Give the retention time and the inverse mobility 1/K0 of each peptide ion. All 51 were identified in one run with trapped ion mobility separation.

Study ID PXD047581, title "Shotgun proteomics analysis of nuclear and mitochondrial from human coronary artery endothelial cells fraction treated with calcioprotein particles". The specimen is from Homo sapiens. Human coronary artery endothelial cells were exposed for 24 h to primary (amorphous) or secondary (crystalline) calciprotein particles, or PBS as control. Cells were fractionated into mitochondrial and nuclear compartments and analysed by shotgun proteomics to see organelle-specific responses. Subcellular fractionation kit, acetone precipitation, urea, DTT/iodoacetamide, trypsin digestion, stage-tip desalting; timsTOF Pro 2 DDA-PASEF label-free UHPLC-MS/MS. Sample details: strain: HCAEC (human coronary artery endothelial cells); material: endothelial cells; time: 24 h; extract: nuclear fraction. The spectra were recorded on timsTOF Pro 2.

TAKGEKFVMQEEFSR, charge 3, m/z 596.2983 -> 1/K0 0.881, RT 16.3 min
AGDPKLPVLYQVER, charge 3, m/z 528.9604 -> 1/K0 0.751, RT 29.6 min
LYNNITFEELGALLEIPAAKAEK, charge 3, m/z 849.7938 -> 1/K0 1.086, RT 51.6 min
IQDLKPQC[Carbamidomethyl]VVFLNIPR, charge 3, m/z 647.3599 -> 1/K0 0.849, RT 40.5 min
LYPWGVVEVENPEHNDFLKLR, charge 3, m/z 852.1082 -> 1/K0 1.037, RT 44.2 min
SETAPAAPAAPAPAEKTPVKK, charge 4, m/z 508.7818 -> 1/K0 0.843, RT 11.8 min
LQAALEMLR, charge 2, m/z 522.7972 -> 1/K0 0.848, RT 29.9 min
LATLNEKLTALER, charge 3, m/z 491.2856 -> 1/K0 0.771, RT 25.7 min
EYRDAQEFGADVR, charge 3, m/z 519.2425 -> 1/K0 0.811, RT 15.0 min
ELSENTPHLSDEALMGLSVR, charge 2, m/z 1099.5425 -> 1/K0 1.219, RT 37.8 min
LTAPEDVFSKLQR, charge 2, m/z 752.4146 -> 1/K0 1.058, RT 30.9 min
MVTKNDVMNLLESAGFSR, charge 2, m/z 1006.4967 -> 1/K0 1.181, RT 44.6 min
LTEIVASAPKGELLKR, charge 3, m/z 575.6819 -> 1/K0 0.897, RT 21.9 min
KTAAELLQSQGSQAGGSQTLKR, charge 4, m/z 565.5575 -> 1/K0 0.858, RT 14.9 min
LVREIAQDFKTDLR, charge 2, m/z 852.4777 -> 1/K0 1.104, RT 25.8 min
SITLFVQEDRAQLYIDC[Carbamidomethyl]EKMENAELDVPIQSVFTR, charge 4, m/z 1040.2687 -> 1/K0 1.138, RT 50.2 min
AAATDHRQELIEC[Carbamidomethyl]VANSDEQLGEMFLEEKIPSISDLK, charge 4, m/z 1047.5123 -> 1/K0 1.183, RT 50.6 min
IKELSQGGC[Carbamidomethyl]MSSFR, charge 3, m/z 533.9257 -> 1/K0 0.815, RT 16.5 min
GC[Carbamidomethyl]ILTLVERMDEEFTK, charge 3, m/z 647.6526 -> 1/K0 0.829, RT 48.2 min
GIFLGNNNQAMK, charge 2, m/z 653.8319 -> 1/K0 0.971, RT 21.6 min
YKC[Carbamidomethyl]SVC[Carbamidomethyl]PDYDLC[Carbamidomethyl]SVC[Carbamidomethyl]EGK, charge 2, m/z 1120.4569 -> 1/K0 1.212, RT 22.7 min
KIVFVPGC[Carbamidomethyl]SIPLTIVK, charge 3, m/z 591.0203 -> 1/K0 0.791, RT 42.6 min
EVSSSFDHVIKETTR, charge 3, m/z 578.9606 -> 1/K0 0.841, RT 18.6 min
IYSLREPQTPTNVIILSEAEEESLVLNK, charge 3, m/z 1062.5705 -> 1/K0 1.079, RT 47.9 min
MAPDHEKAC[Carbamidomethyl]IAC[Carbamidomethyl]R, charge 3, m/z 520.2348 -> 1/K0 0.795, RT 8.2 min
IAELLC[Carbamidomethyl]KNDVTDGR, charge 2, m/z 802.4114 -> 1/K0 1.048, RT 19.6 min
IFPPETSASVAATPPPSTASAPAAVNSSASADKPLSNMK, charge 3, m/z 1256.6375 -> 1/K0 1.177, RT 33.6 min
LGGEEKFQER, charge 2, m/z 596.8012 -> 1/K0 0.941, RT 9.0 min
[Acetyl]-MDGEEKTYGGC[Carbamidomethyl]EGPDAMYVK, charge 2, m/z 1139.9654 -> 1/K0 1.221, RT 27.8 min
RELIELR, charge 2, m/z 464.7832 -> 1/K0 0.836, RT 13.6 min
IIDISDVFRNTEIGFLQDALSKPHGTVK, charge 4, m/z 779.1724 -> 1/K0 0.998, RT 50.9 min
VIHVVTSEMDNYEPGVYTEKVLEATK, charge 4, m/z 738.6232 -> 1/K0 0.973, RT 38.5 min
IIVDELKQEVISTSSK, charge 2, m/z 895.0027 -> 1/K0 1.141, RT 32.6 min
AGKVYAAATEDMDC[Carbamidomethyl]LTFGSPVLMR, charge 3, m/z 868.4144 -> 1/K0 0.965, RT 42.5 min
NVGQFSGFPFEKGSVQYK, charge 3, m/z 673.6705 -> 1/K0 0.922, RT 32.9 min
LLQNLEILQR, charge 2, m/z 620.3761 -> 1/K0 0.915, RT 35.4 min
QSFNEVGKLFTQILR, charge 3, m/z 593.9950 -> 1/K0 0.884, RT 46.2 min
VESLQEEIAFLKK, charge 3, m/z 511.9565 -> 1/K0 0.806, RT 33.8 min
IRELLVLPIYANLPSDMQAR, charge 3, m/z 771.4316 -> 1/K0 0.926, RT 48.2 min
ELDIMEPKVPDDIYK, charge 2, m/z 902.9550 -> 1/K0 1.113, RT 37.0 min
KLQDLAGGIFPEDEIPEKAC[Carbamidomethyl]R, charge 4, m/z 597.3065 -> 1/K0 0.868, RT 34.3 min
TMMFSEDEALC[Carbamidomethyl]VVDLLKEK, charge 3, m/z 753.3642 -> 1/K0 1.013, RT 49.9 min
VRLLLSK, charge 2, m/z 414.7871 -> 1/K0 0.792, RT 14.6 min
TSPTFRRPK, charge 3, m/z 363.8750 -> 1/K0 0.666, RT 7.5 min
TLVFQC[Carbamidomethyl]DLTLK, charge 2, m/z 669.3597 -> 1/K0 0.950, RT 37.2 min
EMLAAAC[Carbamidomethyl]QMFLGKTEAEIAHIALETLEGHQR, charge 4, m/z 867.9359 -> 1/K0 1.060, RT 52.3 min
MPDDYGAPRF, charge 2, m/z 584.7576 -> 1/K0 0.876, RT 25.1 min
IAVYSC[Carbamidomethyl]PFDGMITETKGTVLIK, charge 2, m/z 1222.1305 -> 1/K0 1.356, RT 43.4 min
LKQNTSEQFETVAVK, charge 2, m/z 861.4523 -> 1/K0 1.074, RT 15.8 min
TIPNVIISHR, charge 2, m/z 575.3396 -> 1/K0 0.912, RT 19.0 min
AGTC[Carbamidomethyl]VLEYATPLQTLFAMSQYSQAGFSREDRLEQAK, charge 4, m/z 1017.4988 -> 1/K0 1.149, RT 51.3 min